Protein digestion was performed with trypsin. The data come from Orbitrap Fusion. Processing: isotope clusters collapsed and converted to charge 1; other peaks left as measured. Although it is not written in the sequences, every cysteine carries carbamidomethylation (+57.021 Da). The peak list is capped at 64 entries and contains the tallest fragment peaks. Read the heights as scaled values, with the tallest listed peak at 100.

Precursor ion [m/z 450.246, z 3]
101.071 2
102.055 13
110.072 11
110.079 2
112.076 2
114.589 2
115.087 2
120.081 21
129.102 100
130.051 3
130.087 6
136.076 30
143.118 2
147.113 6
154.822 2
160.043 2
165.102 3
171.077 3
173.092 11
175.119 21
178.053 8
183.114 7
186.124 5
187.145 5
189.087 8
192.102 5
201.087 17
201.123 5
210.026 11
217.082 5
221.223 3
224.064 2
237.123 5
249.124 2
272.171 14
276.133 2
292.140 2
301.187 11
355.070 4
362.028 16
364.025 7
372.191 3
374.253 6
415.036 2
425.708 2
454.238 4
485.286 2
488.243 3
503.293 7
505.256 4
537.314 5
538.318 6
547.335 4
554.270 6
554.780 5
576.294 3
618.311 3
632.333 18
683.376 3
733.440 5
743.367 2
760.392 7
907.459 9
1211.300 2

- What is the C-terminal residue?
  It is arginine (R).

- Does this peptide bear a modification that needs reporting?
  No, there is none to report.

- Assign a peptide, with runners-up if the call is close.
  LKAEFQEEAKR, 99%

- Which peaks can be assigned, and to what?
  101.07 → immonium Q
102.06 → immonium E
120.08 → immonium F
175.12 → y1
372.19 → y6-NH3 2+
374.25 → y3
454.24 → y7 2+
485.29 → y4-H2O
488.24 → b8 2+
503.29 → y4
554.27 → y9 2+
618.31 → y10 2+
632.33 → y5
743.37 → y6-NH3
760.39 → y6
907.46 → y7

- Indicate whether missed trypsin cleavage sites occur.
  Missed sites: 2, after K2 and K10.